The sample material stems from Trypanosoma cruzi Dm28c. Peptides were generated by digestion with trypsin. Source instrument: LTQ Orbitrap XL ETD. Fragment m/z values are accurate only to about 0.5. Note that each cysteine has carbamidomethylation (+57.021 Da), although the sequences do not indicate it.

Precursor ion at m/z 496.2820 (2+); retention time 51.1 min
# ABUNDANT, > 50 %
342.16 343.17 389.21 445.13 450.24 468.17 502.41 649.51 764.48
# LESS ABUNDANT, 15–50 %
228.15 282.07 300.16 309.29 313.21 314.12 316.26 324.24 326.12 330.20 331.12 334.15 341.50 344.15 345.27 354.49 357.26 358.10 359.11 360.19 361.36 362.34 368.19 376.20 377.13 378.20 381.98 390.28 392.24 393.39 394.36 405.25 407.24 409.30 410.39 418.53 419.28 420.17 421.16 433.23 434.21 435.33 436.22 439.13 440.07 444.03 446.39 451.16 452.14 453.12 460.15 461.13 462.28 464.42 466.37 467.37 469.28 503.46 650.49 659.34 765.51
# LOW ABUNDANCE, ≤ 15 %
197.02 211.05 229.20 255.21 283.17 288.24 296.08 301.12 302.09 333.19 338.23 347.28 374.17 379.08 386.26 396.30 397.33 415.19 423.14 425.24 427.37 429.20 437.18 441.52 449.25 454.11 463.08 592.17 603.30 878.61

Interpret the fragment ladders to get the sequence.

At charge 2+, a precursor m/z of 496.2820 gives a neutral mass of 990.549 Da.

Series: y; read from: C-terminus; start: water plus a proton (19.018):
y2 288.24: +269.22 = a mass that would fit L/I + R
y3 389.21: +100.97 = T
y4 502.41: +113.20 = L/I
y5 649.51: +147.10 = F
y6 764.48: +114.97 = D
y7 878.61: +114.13 = N
Final y -> MH+: 112.95 = L/I

b fragments, read from the N-terminus, starting with one proton (1.007):
b2 228.15: +227.14 = a mass that would fit A + R, or K/Q + V, or L/I + N
b(n) 603.30: +375.15 = unidentified residues
Going from the last b ion to the whole peptide (MH+ minus water): 370.25 = unidentified residues

Reading, N- to C-terminus: LNDFLT[269.22 Da] (unresolved stretches are given as masses). Each L may be isoleucine.

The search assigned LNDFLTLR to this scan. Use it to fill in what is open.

The gap of 269.22 is LR, calculated 269.185.
Total: 990.550 Da calculated, 990.549 Da from the precursor.

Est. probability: 99%
Explained peaks:
b2-NH3: 211.05
b2: 228.15
y2: 288.24
b3-NH3: 326.12
y3: 389.21
y3 iso1: 390.28
y4: 502.41
b5: 603.30
y5: 649.51
y6: 764.48
y6 iso1: 765.51
y7: 878.61